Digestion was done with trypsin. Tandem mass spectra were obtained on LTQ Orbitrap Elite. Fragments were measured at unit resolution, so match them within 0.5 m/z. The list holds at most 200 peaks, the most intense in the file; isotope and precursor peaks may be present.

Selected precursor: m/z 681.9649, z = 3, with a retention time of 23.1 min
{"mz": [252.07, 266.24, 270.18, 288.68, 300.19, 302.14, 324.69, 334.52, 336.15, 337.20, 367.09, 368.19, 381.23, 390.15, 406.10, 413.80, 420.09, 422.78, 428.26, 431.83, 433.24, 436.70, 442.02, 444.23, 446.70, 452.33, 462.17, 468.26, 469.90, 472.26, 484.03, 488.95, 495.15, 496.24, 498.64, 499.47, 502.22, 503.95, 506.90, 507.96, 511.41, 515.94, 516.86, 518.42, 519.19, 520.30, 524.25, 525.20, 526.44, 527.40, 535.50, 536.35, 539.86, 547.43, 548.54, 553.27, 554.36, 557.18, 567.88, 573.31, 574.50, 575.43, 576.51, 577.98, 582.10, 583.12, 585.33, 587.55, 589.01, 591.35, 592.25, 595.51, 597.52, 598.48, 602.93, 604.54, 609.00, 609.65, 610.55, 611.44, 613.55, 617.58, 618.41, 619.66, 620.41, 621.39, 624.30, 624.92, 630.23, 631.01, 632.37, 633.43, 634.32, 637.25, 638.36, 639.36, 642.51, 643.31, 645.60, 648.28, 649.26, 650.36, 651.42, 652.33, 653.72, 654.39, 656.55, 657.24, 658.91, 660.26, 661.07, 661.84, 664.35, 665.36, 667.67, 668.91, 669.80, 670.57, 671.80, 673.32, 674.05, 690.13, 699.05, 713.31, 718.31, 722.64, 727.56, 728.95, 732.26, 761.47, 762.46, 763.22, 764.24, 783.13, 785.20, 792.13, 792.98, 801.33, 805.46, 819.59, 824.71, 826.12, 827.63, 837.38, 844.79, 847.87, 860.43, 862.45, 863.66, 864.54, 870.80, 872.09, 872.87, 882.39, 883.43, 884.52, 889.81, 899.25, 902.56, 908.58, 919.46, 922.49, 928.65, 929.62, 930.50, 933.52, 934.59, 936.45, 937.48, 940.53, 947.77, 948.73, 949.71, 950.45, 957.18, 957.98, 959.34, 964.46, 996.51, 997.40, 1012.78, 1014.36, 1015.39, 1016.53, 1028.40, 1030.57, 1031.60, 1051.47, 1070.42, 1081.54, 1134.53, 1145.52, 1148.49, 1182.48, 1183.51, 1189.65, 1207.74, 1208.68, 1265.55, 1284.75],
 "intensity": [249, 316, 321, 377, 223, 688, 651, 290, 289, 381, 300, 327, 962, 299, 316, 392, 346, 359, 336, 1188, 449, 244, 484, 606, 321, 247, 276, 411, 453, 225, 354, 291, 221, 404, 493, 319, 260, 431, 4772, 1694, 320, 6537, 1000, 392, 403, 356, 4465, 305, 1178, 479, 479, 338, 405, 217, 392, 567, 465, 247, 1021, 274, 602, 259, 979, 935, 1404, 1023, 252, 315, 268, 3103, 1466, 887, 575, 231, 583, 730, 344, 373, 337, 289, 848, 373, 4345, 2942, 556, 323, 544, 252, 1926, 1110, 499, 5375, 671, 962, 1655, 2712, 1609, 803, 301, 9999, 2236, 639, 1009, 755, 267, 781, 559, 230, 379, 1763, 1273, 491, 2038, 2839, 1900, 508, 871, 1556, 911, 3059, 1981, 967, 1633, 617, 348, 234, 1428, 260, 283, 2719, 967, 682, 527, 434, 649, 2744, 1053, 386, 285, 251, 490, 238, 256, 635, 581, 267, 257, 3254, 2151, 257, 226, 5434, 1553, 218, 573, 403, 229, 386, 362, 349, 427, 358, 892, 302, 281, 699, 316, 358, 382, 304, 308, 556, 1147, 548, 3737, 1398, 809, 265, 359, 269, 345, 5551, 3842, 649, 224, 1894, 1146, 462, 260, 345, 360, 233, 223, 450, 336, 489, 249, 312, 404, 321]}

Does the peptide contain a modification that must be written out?
Yes, the peptide carries carbamidomethylation on C4 and carbamidomethylation on C17.

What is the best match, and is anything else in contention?
#1 MGIC[+57.0215]GEHGGDPATIGFC[+57.0215]HK (99%)

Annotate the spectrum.
591.35 y_4 | 761.47 y_6 | 381.23 y_6^2+ | 862.45 y_7 | 431.83 y_7^2+ | 933.52 y_8 | 1030.57 y_9 | 515.94 y_9^2+ | 872.09 y_16^2+ | 928.65 y_17^2+ | 957.18 y_18^2+ | 638.36 y_18^3+ | 302.14 b_3 | 462.17 b_4 | 519.19 b_5 | 1014.36 b_10 | 1182.48 b_12 | 642.51 b_13^2+ | 727.56 b_15^2+ | 949.71 b_18^2+ | 506.90 y_9-18^2+ | 633.43 b_18^3+ or b_13-18^2+ | 648.28 y_5 or b_6 | 699.05 y_13^2+ or b_14^2+ | 792.13 y_15^2+ or b_16-18^2+ | 592.25 y_4 M+1 | 762.46 y_6 M+1 | 934.59 y_8 M+1 | 1015.39 b_10 M+1 | 1031.60 y_9 M+1 | 1183.51 b_12 M+1